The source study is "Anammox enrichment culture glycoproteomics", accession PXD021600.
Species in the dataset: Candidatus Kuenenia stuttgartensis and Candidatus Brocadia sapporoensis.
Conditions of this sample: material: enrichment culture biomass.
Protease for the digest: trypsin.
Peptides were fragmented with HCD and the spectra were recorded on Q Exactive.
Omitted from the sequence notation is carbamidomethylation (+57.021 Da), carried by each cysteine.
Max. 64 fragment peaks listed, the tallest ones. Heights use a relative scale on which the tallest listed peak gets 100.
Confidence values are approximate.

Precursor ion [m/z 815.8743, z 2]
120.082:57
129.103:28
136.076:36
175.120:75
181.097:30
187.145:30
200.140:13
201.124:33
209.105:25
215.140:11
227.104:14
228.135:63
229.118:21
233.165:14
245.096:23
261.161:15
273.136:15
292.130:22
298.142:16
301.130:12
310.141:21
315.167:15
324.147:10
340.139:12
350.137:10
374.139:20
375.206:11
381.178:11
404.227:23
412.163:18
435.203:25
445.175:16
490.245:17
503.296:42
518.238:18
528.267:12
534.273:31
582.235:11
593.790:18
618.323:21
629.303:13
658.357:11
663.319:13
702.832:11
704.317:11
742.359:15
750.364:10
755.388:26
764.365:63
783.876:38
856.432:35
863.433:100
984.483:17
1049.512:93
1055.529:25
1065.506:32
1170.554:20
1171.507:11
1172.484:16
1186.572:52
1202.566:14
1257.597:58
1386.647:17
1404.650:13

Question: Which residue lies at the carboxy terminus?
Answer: R, that is, arginine.

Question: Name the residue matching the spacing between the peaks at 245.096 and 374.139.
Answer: Subtraction gives 129.043, which matches the residue mass of glutamate (E) (129.043).

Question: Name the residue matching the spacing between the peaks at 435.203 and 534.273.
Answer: The observed gap, 99.070, agrees with the residue mass of valine (V), 99.068.

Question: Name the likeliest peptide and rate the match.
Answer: M[Oxidation]PEAHWVTEVMER (secure)

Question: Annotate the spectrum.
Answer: y7+ = 863.433; y8+ = 1049.512; y1+ = 175.120; y6+ = 764.365; y9+ = 1186.572; precursor-CH4SO++ = 783.876; y4+ = 534.273; b2-CH4SO+ = 181.097; y3+ = 435.203; b2+ = 245.096; b3-CH4SO+ = 310.141; b3+ = 374.139; y9++ = 593.790; b5-CH4SO+ = 518.238; y11+ = 1386.647; b4+ = 445.175; int PEA = 298.142; y12++ = 742.359; y10++ = 629.303; y5+ = 663.319; b4-CH4SO+ = 381.178; b6-CH4SO+ = 704.317; b5+ = 582.235

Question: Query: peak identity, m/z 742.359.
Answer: At m/z 742.359 the ion is y12++, which denotes the last 12 residues (PEAHWVTEVMER), charge 2+.

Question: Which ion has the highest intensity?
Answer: The signal at m/z 863.433 corresponds to y7+, namely the last 7 residues (VTEVMER), charge 1+.

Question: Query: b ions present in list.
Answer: b2, b3, b4 and b5.